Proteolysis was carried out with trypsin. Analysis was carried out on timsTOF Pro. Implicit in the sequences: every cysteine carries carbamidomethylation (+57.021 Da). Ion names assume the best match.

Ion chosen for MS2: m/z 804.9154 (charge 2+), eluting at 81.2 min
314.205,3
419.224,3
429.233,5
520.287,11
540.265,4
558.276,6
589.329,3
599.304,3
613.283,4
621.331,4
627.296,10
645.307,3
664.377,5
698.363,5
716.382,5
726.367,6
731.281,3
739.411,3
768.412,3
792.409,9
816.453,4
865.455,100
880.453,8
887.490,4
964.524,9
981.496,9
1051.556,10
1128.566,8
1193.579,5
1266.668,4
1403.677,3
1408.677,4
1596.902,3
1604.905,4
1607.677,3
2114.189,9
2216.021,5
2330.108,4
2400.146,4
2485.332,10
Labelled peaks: 865.455 y7 | 520.287 y4 | 1051.556 y9 | 627.296 b6-H2O | 964.524 y8 | 726.367 b7-H2O | 558.276 b5 | 429.233 b4 | 621.331 y5 | 540.265 b5-H2O | 314.205 b3 | 645.307 b6
Top hit: SLLDESVPFTPTFR
P(correct): 99%
Modified residues: none
Molecular formula: C74H113N17O23
Monoisotopic mass: 1607.8195 Da
Intensity explained: 56%
Bond coverage: 7 of 13
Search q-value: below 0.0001
Measured neutral mass: 1607.816 Da
Stretches of unproven order: S1-L3, P8-F9, P11-R14